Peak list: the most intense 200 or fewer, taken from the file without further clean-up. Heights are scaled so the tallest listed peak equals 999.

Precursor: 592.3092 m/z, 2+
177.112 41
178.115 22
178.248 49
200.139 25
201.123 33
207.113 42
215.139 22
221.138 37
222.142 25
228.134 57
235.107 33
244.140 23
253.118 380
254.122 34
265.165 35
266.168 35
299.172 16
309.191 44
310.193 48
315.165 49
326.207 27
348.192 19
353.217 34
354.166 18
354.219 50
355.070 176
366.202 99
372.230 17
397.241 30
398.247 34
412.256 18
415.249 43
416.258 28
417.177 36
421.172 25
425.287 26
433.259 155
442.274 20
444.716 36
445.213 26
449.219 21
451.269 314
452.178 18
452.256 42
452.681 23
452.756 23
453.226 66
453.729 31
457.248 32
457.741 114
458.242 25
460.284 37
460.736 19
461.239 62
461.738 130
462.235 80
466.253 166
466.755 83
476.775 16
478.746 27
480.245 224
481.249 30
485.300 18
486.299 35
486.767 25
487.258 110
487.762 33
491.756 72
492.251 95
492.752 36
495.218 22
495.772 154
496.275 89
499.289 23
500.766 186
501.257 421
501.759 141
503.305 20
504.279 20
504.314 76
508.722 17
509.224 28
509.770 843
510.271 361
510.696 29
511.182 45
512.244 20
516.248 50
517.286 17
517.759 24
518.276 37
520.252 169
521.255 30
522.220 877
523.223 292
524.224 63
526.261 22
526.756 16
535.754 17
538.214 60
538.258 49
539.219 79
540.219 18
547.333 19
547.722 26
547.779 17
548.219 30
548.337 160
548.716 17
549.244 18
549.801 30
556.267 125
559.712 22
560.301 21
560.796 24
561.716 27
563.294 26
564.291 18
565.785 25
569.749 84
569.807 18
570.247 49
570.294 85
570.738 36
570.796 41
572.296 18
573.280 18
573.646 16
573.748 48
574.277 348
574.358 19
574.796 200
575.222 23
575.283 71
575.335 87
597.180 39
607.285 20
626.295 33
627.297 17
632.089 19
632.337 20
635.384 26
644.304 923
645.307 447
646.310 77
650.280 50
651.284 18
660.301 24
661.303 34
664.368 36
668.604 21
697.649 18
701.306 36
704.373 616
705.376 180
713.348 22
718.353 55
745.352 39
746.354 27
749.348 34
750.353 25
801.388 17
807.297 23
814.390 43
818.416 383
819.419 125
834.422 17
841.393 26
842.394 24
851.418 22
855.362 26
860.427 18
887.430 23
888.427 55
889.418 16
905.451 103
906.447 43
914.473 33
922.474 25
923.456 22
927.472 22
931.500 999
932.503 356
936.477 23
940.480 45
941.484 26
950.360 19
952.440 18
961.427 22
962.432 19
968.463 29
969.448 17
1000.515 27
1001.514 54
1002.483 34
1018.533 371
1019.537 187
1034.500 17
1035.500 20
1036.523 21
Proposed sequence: SRFEALNLSF
Certainty: 99%
Modifications: none; Chemical formula: C54H82N14O16; Mass error: +0.4 ppm; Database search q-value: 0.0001; Observed mass: 1182.604 Da; Order not fixed by the main ion series: S1-R2, F3-E4, A5-L6
Matched peaks: 253.118 = y2; 366.202 = y3; 480.245 = y4; 664.368 = y6; 940.480 = y8; 244.140 = b2; 520.252 = b4; 704.373 = b6; 818.416 = b7; 931.500 = b8; 466.253 = b8 2+; 1018.533 = b9; 509.770 = b9 2+; 235.107 = y2-H2O; 348.192 = y3-H2O; 462.235 = y4-H2O; 922.474 = y8-H2O; 923.456 = y8-NH3; 573.280 = b5-H2O; 801.388 = b7-NH3; 914.473 = b8-NH3; 457.248 = b8-H2O 2+; 457.741 = b8-NH3 2+; 1000.515 = b9-H2O; 1001.514 = b9-NH3; 500.766 = b9-H2O 2+; 501.257 = b9-NH3 2+; 200.139 = internal-LN-CO; 201.123 = internal-LS; 228.134 = internal-LN; 299.172 = internal-ALN; 315.165 = internal-NLS; 412.256 = internal-ALNL; 461.239 = internal-FEAL; 254.122 = y2 iso1; 458.242 = b8-NH3 2+ iso1; 466.755 = b8 2+ iso1; 481.249 = y4 iso1; 501.759 = b9-NH3 2+ iso1; 510.271 = b9 2+ iso1; 521.255 = b4 iso1; 705.376 = b6 iso1; 819.419 = b7 iso1; 932.503 = b8 iso1; 941.484 = y8 iso1; 1019.537 = b9 iso1

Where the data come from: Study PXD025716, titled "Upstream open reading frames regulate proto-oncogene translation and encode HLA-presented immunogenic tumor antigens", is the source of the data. Source species: Homo sapiens. Sample details: material: CD34-enriched hematopoietic progenitor cells from mobilized blood; clinical group: benign (no hematological malignancy); extract: HLA class I peptides (W6/32 immunoaffinity); method: nano-LC-MS/MS, Orbitrap Fusion Lumos, CID, positive. No protease step here; the peptides were measured undigested. Method used for fragmentation: CID.